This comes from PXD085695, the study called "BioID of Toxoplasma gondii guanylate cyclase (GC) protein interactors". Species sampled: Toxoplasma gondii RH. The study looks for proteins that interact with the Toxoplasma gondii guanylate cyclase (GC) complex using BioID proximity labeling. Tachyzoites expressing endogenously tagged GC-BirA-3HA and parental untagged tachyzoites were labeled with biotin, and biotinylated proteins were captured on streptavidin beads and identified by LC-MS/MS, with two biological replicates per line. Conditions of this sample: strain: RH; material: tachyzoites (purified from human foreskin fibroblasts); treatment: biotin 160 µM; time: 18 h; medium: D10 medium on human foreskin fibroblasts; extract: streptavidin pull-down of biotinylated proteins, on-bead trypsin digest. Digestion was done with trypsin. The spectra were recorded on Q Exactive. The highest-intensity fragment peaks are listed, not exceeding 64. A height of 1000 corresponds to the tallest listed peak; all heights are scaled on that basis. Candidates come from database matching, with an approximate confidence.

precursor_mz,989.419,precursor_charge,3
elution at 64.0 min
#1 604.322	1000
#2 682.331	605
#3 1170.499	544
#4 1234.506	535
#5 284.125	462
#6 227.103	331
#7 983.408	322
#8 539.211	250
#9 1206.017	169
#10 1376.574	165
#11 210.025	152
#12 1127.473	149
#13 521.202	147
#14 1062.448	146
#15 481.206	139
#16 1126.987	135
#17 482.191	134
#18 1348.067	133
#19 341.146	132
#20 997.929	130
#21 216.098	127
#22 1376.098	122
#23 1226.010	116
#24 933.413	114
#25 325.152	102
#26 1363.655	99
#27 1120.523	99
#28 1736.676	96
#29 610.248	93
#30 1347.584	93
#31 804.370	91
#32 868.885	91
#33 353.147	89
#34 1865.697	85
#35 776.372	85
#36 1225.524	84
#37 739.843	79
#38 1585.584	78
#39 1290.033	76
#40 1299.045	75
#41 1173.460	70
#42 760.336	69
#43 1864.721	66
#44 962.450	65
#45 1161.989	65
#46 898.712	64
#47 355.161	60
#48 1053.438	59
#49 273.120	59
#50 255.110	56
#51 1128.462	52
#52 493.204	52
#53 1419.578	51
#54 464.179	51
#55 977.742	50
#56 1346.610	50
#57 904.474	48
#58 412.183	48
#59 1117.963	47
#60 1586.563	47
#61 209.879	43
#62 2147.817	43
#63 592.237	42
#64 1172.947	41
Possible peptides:
- QSGPEGASEEEEEEDSRGTWGDGWSVR, 99%
PTMs: none
Monoisotopic mass: 2965.2234 Da
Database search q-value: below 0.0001
Source protein: HEAT repeat-containing protein (BN1205_037700, A0A0F7V611)
Taxon: Toxoplasma gondii
Ions assigned: b2 = 216.098 | int. PE = 227.103 | b3-H2O = 255.110 | b3 = 273.120 | int. GPE = 284.125 | int. GPEG = 341.146 | b4-NH3 = 353.147 | int. PEGA = 355.161 | b5-H2O = 481.206 | b5-NH3 = 482.191 | b6-NH3 = 539.211 | y5 = 604.322 | b7-NH3 = 610.248 | y12++ = 682.331 | y13++ = 739.843 | y7 = 776.372 | y14++ = 804.370 | y15++ = 868.885 | y24+++ = 898.712 | y16++ = 933.413 | y8 = 962.450 | precursor-H2O+++ = 983.408 | y17++ = 997.929 | y18-H2O++ = 1053.438 | y18++ = 1062.448 | y19-H2O++ = 1117.963 | y10 = 1120.523 | y19++ = 1126.987 | y20-NH3++ = 1161.989 | y20++ = 1170.499 | b22-H2O++ = 1172.947 | b22-NH3++ = 1173.460 | y21++ = 1206.017 | y22-H2O++ = 1225.524 | y22-NH3++ = 1226.010 | y22++ = 1234.506 | y23-H2O++ = 1290.033 | y23++ = 1299.045 | y12-NH3 = 1346.610 | y24++ = 1347.584 | y12 = 1363.655 | y25++ = 1376.098 | y26++ = 1419.578 | b15-H2O = 1585.584 | b15-NH3 = 1586.563